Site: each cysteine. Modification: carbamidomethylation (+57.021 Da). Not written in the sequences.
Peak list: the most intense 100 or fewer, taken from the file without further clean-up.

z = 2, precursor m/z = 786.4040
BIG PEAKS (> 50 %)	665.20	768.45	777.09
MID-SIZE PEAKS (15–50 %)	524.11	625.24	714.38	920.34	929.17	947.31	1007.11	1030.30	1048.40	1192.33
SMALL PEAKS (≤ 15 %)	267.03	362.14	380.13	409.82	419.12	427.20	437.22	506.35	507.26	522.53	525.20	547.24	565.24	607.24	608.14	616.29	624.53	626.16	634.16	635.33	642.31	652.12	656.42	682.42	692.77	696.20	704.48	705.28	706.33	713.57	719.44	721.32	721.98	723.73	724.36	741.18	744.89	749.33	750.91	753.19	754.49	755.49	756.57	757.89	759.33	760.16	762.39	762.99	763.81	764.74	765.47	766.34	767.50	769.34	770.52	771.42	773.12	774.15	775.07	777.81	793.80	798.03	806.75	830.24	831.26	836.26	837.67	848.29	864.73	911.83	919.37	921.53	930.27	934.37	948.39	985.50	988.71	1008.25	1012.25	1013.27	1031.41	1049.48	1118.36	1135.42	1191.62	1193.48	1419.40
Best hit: ELHGQSPVVTPCNK[Label:13C(6)]
How sure: near certain
Modified residues: a heavy SILAC label on K14
Elemental formula: C60[13C]6H108N20O22S
Mass error: +4.2 ppm
Bonds covered: 11 of 13
Protein's organism: Mus musculus
Neutral mass: 1570.793 Da
Order taken from the database: P11-C12, N13-K14
Fragment matches:
y2: 267.03
b3-18: 362.14
b3: 380.13
b4-18: 419.12
b4: 437.22
y4: 524.11
y4 M+1: 525.20
b5-18: 547.24
b5: 565.24
y5-18: 607.24
y5: 625.24
y5 M+1: 626.16
b6-18: 634.16
b6: 652.12
y12^2: 665.20
y13^2: 721.98
y6: 724.36
b7: 749.33
p-18^2: 777.09
b8-18: 830.24
b8: 848.29
a9: 919.37
y8: 920.34
y8 M+1: 921.53
b9-18: 929.17
b9: 947.31
b9 M+1: 948.39
y9: 1007.11
y9 M+1: 1008.25
b10-18: 1030.30
b10: 1048.40
b10 M+1: 1049.48
y10-17: 1118.36
y10: 1135.42
y11: 1192.33
y11 M+1: 1193.48

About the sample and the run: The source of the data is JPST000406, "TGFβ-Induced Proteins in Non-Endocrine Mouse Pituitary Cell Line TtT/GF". Source organism: Mus musculus. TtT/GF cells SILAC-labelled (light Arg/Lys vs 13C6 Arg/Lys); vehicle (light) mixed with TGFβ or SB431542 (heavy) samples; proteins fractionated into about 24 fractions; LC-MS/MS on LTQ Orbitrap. Sample details: strain: TtT/GF; material: cultured cells; silac mix: vehicle (light) and SB431542 TGFβ receptor I inhibitor (heavy); fraction: fraction 15. Digestion of the proteins employed trypsin. Analysis was carried out on LTQ Orbitrap. Expect fragment mass errors of up to 0.5 m/z.